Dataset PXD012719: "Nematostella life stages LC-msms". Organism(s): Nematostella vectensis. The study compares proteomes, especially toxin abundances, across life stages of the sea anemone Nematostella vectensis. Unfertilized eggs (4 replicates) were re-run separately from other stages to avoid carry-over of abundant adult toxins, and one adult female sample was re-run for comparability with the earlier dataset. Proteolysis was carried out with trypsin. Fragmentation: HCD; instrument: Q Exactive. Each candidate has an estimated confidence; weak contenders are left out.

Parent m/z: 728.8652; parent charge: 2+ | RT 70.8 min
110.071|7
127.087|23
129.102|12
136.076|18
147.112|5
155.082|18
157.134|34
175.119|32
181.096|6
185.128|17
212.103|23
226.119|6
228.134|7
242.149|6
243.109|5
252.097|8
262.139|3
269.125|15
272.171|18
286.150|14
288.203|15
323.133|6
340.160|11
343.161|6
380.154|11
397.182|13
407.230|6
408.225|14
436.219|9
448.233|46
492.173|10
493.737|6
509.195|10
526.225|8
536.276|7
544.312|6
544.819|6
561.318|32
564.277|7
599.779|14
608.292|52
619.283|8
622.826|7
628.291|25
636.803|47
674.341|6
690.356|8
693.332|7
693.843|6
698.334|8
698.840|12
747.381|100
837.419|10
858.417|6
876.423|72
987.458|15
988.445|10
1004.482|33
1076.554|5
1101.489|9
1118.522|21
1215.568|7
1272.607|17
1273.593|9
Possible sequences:
#1 ALGPNQEGEIC(+57.02)LR [fair, 80%]
#2 ALGPNQEGEIC(+57.02)IR [speculative, 20%]
These differ only by I and L, which have the same mass.
Precursor neutral mass: 1455.716 Da
Peaks accounted for under the best match: 175.12 is y(1); 288.20 is y(2); 448.23 is y(3); 561.32 is y(4); 690.36 is y(5); 747.38 is y(6); 876.42 is y(7); 1004.48 is y(8); 1118.52 is y(9); 1215.57 is y(10); 608.29 is y(10)++; 1272.61 is y(11); 636.80 is y(11)++; 185.13 is b(2); 242.15 is b(3); 858.42 is y(7)-H2O; 987.46 is y(8)-NH3; 493.74 is y(8)-H2O++; 1101.49 is y(9)-NH3; 599.78 is y(10)-NH3++; 628.29 is y(11)-NH3++; 436.22 is b(5)-NH3; 564.28 is b(6)-NH3; 157.13 is a(2); 127.09 is GP-CO internal; 155.08 is GP internal; 212.10 is PN internal; 243.11 is NQ internal; 269.13 is GPN internal; 340.16 is PNQ internal; 397.18 is GPNQ internal; 526.23 is PNQEG internal